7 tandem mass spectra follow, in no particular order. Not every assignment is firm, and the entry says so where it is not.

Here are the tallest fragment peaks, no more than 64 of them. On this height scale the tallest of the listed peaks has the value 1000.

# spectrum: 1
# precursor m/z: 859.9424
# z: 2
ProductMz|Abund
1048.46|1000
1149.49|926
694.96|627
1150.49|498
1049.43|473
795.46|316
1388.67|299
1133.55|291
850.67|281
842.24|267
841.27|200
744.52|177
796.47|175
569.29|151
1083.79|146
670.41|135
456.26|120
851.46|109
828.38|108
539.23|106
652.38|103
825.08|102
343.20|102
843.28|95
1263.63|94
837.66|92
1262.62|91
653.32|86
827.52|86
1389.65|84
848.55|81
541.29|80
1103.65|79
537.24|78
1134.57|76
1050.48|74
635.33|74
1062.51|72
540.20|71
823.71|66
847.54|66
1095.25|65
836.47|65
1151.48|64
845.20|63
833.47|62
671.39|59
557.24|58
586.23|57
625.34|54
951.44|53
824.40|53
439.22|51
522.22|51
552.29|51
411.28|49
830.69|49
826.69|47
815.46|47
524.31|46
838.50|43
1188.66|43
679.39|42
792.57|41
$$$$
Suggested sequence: LNDLITPSPTEFQSR isolated at M+1
Match confidence: good, 90%
Not ruled out: none in contention
Calculated mass: 1716.8683 Da
Assignments:
  537.24 y4
  1048.46 y9
  1149.49 y10
  1262.62 y11
  343.20 b3
  456.26 b4
  569.29 b5
  670.41 b6
  679.39 y12-H2O^2
  439.22 b4-NH3
  552.29 b5-NH3
  652.38 b6-H2O
  836.47 b8-H2O
  541.29 a5
  850.67 parent-H2O^2
  671.39 b6 iso1
  1049.43 y9 iso1
  1150.49 y10 iso1

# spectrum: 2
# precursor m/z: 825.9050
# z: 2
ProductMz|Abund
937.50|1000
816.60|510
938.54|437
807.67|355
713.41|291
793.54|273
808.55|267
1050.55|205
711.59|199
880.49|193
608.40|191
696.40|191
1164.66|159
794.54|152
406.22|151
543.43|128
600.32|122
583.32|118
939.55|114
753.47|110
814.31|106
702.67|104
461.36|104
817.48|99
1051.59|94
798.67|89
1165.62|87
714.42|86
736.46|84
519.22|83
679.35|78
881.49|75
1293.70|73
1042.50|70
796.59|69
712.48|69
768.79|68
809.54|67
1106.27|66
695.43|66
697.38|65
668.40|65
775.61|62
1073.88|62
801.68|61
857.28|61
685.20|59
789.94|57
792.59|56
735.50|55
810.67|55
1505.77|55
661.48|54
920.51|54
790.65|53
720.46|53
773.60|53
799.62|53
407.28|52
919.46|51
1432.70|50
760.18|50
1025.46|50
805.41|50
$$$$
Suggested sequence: LDQENLGSGQFGSVAK isolated at M+1
Match confidence: good, 90%
Not ruled out: none in contention
Calculated mass: 1648.8057 Da
Assignments:
  461.36 y5
  608.40 y6
  736.46 y7
  793.54 y8
  880.49 y9
  937.50 y10
  1050.55 y11
  1164.66 y12
  1293.70 y13
  711.59 y14^2
  600.32 b5
  713.41 b6
  1042.50 b10
  1432.70 b14
  919.46 y10-H2O
  920.51 y10-NH3
  583.32 b5-NH3
  695.43 b6-H2O
  696.40 b6-NH3
  753.47 b7-NH3
  1025.46 b10-NH3
  816.60 parent-H2O^2
  697.38 b6-NH3 iso1
  714.42 b6 iso1
  794.54 y8 iso1
  881.49 y9 iso1
  938.54 y10 iso1
  1051.59 y11 iso1
  1165.62 y12 iso1

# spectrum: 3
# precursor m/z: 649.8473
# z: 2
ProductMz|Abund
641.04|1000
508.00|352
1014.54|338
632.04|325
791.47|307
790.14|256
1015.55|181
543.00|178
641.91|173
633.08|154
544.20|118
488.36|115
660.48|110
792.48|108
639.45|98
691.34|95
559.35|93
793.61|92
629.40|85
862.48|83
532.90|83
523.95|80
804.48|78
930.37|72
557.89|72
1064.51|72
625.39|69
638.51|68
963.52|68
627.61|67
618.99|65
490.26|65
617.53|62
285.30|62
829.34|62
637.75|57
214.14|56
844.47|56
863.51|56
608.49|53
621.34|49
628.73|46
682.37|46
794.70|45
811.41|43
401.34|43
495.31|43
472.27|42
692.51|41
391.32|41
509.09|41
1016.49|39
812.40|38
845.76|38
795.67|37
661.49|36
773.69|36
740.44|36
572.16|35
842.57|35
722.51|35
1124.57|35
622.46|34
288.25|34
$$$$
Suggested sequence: YATTAMTASILR
Match confidence: good, 90%
Not ruled out: none in contention
Calculated mass: 1297.6700 Da
Precursor error: +7.7 ppm
Assignments:
  288.25 y2
  401.34 y3
  488.36 y4
  559.35 y5
  660.48 y6
  791.47 y7
  862.48 y8
  963.52 y9
  1064.51 y10
  532.90 y10^2
  639.45 b6
  740.44 b7
  811.41 b8
  1124.57 b11
  844.47 y8-H2O
  523.95 y10-H2O^2
  490.26 b5-H2O
  621.34 b6-H2O
  641.04 parent-H2O^2
  661.49 y6 iso1
  792.48 y7 iso1
  863.51 y8 iso1

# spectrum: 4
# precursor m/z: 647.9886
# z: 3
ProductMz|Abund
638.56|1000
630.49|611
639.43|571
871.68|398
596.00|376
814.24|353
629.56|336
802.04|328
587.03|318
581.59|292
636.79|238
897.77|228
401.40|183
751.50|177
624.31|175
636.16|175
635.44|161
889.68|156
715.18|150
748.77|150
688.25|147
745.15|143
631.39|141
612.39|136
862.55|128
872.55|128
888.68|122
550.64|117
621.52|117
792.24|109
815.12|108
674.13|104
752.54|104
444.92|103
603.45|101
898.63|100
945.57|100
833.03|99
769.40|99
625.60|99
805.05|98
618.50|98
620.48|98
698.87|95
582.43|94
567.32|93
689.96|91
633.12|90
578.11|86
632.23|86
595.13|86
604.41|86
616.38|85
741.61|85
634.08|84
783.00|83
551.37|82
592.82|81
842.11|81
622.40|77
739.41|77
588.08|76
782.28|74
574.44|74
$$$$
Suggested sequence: AKDHDSDNLGHIGYGTLK isolated at M+1
Match confidence: firm, 99%
Not ruled out: none in contention
Calculated mass: 1939.9388 Da
Assignments:
  638.56 y6
  888.68 y8
  945.57 y9
  587.03 y11^2
  688.25 y13^2
  814.24 y15^2
  871.68 y16^2
  567.32 b5
  769.40 b7
  596.00 b11^2
  782.28 b15-H2O^2
  581.59 y5 or y16^3
  751.50 y7 or b7-H2O

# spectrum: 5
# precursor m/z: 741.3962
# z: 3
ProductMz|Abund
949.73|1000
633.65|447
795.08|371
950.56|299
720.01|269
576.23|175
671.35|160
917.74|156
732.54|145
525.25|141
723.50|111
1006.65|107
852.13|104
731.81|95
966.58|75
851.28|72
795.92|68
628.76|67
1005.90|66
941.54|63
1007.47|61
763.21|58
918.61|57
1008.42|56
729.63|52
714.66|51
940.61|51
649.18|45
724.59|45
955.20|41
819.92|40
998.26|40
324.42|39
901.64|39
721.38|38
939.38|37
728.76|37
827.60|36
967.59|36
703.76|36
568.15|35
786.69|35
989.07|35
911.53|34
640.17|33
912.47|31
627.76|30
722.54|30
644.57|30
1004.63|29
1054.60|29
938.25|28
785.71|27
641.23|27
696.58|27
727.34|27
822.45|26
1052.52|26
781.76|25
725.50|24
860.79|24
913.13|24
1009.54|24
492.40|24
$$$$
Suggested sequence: IPIPVLPGMPM[+15.9949]SNHGNYIVR isolated at M+1
Match confidence: tentative, 45%
Not ruled out: IPIPVLPGM[+15.9949]PMSNHGNYIVR isolated at M+1 (speculative, 10%)
Assignments (best match):
  721.38 y6
  795.08 y14^2
  949.73 y17^2
  671.35 y18^3
  1054.60 y19^2
  917.74 b17^2
  633.65 y17^3 or b6

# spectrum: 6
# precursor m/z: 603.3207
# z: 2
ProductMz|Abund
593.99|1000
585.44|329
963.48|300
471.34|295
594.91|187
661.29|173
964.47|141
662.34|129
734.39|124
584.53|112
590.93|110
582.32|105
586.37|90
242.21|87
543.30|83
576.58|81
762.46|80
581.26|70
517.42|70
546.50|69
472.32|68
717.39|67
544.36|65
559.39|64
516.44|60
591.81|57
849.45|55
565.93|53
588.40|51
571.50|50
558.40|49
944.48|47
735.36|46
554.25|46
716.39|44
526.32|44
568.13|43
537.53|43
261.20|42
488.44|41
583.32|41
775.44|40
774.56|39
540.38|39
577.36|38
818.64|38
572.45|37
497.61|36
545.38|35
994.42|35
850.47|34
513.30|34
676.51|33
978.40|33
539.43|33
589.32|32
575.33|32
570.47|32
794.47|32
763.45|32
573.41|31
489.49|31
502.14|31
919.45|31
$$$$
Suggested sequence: LQNSYQPINK isolated at M+1
Match confidence: good, 90%
Not ruled out: none in contention
Calculated mass: 1203.6248 Da
Assignments:
  261.20 y2
  471.34 y4
  762.46 y6
  849.45 y7
  963.48 y8
  242.21 b2
  734.39 b6
  944.48 b8
  582.32 y5-NH3
  588.40 b5-H2O
  716.39 b6-H2O
  717.39 b6-NH3
  593.99 parent-H2O^2
  472.32 y4 iso1
  583.32 y5-NH3 iso1
  735.36 b6 iso1
  763.45 y6 iso1
  850.47 y7 iso1
  964.47 y8 iso1

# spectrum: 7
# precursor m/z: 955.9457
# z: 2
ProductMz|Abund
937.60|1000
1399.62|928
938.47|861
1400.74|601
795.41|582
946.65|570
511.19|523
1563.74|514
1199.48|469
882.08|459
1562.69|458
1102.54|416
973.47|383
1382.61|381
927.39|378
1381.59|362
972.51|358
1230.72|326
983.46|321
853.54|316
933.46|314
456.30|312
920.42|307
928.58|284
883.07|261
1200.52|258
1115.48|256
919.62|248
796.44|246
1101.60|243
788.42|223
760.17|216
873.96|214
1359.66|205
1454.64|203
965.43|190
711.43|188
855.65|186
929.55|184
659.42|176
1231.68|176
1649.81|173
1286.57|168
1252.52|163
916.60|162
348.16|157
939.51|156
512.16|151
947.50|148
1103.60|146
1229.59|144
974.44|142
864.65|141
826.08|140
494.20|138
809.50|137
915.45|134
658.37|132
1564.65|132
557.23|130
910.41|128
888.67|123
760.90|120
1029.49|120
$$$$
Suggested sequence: TVTDHIQSTSESIYSNQ isolated at M+1
Match confidence: firm, 99%
Not ruled out: none in contention
Calculated mass: 1908.8701 Da
Assignments:
  348.16 y3
  511.19 y4
  711.43 y6
  927.39 y8
  1115.48 y10
  855.65 y15^2
  795.41 b7
  983.46 b9
  1199.48 b11
  1286.57 b12
  1399.62 b13
  1562.69 b14
  1649.81 b15
  494.20 y4-NH3
  910.41 y8-NH3
  965.43 b9-H2O
  1381.59 b13-H2O
  1382.61 b13-NH3
  946.65 parent-H2O^2
  512.16 y4 iso1
  796.44 b7 iso1
  928.58 y8 iso1
  1200.52 b11 iso1
  1400.74 b13 iso1
  1563.74 b14 iso1

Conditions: Sample source (organism): Magallana gigas. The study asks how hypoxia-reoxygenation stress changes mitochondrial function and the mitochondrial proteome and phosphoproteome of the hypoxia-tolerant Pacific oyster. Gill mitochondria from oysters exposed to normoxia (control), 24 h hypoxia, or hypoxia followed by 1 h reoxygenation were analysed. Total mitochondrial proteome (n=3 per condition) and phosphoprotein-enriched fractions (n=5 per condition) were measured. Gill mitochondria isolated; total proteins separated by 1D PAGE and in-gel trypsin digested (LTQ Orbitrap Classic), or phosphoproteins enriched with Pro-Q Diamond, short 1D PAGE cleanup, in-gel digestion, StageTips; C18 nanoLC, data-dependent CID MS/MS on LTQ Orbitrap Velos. Experimental condition: material: gill mitochondria; extract: phosphoprotein-enriched mitochondrial proteins. Protease for the digest: trypsin. The fragment scans are low resolution (about ±0.5 m/z).